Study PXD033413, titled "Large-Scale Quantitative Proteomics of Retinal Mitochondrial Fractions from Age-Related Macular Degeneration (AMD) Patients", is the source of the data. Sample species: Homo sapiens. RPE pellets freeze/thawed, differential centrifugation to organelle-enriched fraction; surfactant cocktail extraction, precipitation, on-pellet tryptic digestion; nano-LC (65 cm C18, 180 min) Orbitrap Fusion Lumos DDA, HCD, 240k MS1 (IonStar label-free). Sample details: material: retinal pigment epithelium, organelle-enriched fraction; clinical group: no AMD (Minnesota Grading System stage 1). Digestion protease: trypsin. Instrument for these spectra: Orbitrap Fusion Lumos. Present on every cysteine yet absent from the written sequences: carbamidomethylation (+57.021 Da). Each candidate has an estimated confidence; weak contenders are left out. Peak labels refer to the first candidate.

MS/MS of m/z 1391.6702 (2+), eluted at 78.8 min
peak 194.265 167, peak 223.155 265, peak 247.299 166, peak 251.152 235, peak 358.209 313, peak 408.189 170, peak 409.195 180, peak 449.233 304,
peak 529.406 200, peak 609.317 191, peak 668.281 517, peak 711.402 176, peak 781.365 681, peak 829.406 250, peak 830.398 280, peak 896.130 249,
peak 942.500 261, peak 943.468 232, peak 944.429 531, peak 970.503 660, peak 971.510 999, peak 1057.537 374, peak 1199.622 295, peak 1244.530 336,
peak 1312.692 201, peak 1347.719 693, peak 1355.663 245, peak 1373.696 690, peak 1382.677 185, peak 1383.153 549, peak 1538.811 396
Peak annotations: 358.21 y4, 1199.62 y12, 1312.69 y13 +I, 1538.81 y15 +PE, 251.15 b2 +HI, 668.28 b6, 781.37 b7 +I, 944.43 b8 +Y, 1244.53 b11 +GNE, 223.16 a2, 1382.68 precursor-H2O++, 1383.15 precursor-NH3++
Match: HIDCAAIYGNEPEIGEALKEDVGPGK (0.90)
PTMs: only the fixed ones | Elemental formula: C120H188N32O42S | Theoretical neutral mass: 2781.3280 Da | Mass error: -0.8 ppm | Share of listed intensity explained: 41% | Bond coverage: 8 of 25 | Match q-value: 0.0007 | From protein: Aldo-keto reductase family 1 member A1 (AKR1A1, P14550) | Location: 43-68 | Observed mass: 2781.326 Da